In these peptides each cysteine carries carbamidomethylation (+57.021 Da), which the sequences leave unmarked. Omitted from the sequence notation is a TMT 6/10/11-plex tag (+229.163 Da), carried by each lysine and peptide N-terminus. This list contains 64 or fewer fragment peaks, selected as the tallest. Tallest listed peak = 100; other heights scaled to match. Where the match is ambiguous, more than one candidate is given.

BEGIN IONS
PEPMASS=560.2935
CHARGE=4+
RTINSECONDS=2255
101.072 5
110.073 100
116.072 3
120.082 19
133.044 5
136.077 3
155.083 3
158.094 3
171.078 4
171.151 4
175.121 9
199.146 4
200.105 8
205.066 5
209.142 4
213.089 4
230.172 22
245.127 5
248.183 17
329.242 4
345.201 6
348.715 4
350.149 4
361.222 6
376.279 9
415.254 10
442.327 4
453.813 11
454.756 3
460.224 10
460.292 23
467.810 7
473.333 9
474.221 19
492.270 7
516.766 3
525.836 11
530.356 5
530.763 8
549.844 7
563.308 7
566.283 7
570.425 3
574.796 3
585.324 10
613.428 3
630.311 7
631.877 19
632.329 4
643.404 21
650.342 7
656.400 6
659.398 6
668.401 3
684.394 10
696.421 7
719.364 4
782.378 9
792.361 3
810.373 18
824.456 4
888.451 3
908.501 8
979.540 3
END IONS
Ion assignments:
175.121 y1 +R
361.222 y3 +VS
460.292 y4 +V
696.421 y6 +HV
348.715 y6^2+
908.501 y8 +PN[Deamidated]
454.756 y8^2+
979.540 y9 +A
345.201 b1 +D
492.270 b2 +F
563.308 b3 +A
650.342 b4 +S
810.373 b5 +C
474.221 b6^2+ +H
530.763 b7^2+ +L
566.283 b8^2+ +A
630.311 b9^2+ +Q
158.094 y1-17
245.127 y2-17
632.329 b4-18
792.361 b5-18
782.378 a5
171.151 int(VV-28)
199.146 int(VV)
200.105 int(AQ)
213.089 int(PN[Deamidated])
350.149 int(PN[Deamidated]H)
101.072 immonium Q
110.073 immonium H
120.082 immonium F
133.044 immonium C(cam)
230.172 whole tag
Sequences that fit:
1. DFASCHLAQAPN[Deamidated]HVVVSR [very strong, 98%]
Modifications: deamidation on N12; Chemical formula: C94[13C]4H153N28[15N]O29S; Precursor error: +10.5 ppm; Bond coverage: 14 of 17; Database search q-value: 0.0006; Order not shown by the fragments: P11-N12, H13-V14, V16-S17

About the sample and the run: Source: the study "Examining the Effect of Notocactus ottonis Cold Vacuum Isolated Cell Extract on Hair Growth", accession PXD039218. The sample: organism: Mus musculus; material: skin; treatment: vehicle (propylene glycol, ethanol, water); time: 1 week; fraction: 4. enzyme=trypsin. Measured on Q Exactive (HCD).